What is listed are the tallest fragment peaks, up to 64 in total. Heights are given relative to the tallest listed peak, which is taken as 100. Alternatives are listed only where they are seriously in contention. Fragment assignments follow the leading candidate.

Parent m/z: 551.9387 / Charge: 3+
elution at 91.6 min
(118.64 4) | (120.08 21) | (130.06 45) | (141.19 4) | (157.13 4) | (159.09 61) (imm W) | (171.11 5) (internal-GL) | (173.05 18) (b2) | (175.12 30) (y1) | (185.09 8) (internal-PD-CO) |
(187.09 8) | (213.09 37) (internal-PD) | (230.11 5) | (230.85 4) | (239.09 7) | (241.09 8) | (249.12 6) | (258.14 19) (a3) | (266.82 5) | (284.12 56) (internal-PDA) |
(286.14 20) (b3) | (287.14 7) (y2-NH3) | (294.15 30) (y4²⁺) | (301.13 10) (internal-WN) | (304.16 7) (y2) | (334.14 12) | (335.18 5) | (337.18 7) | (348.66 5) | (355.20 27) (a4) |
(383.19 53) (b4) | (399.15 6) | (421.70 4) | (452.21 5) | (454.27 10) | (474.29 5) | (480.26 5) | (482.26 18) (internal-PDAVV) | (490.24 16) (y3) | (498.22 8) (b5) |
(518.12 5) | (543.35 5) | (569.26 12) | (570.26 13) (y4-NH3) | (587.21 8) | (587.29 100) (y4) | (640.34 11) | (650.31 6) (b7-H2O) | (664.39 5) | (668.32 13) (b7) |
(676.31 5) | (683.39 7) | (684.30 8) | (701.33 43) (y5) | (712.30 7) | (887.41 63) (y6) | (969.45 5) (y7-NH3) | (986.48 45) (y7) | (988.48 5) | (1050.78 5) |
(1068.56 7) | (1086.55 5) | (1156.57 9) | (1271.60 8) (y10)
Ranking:
- DGLPDAVVWNPWER [almost certain]
Mods: none | Formula: C76H108N20O22 | Error: -0.3 ppm | Precursor neutral mass: 1652.794 Da | Order not shown by the fragments: D1-G2, A6-V7

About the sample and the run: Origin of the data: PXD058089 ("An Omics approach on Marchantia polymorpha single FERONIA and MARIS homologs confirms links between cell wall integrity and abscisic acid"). Sample origin: Marchantia polymorpha. Conditions of this sample: run type: fraction series; material: thallus with rhizoids; pooled conditions: Tak-1, Tak-2, Mpfer-1, Mpmri-1; extract: strong cation exchange fractionation; fraction: SCX fraction 7. Protein cleavage by trypsin. How were the spectra acquired? On Q Exactive Plus, using HCD.